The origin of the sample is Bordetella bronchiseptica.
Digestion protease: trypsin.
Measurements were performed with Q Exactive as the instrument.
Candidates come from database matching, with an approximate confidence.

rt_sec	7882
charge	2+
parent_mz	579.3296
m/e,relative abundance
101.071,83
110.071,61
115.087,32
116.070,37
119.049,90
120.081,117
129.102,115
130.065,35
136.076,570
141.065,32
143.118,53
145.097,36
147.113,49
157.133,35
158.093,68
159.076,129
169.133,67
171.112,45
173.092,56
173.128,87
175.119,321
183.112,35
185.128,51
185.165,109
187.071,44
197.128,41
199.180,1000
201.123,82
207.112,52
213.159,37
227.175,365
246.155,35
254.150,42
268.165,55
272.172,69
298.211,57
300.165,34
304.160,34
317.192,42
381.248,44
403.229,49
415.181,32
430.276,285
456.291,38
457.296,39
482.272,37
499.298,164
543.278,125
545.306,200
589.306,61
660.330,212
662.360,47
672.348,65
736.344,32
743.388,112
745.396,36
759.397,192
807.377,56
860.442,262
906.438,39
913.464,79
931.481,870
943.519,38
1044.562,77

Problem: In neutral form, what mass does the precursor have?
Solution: Result 1156.645 Da; calc: (m/z − 1.00728) × 2.

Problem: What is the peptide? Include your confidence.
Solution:
1) IIATVDDLAAR (confidence 99%)

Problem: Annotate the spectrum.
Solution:
199.180  a2
931.481  y9
227.175  b2
175.119  y1
430.276  y4
860.442  y8
660.330  y6
545.306  y5
759.397  y7
173.128  int. TV-CO
201.123  int. TV
913.464  y9-H2O
1044.562  y10
158.093  y1-NH3
298.211  b3
173.092  int. AT
185.128  int. IA
381.248  b4-H2O
317.192  y3
145.097  int. AT-CO
157.133  int. IA-CO
246.155  y2
183.112  int. TV-H2O
300.165  y3-NH3
415.181  int. DDLA

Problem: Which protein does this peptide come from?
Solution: Histidine phosphatase superfamily (Branch 1) (L490_1223, A0ABR4R7R8), residues 133 to 143.

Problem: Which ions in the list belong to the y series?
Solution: y1, y2, y3, y4, y5, y6, y7, y8, y9 and y10.

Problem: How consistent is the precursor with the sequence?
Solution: Using the theoretical m/z of 579.3299, one obtains an error of -0.5 ppm.

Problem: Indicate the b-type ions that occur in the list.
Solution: b2 and b3.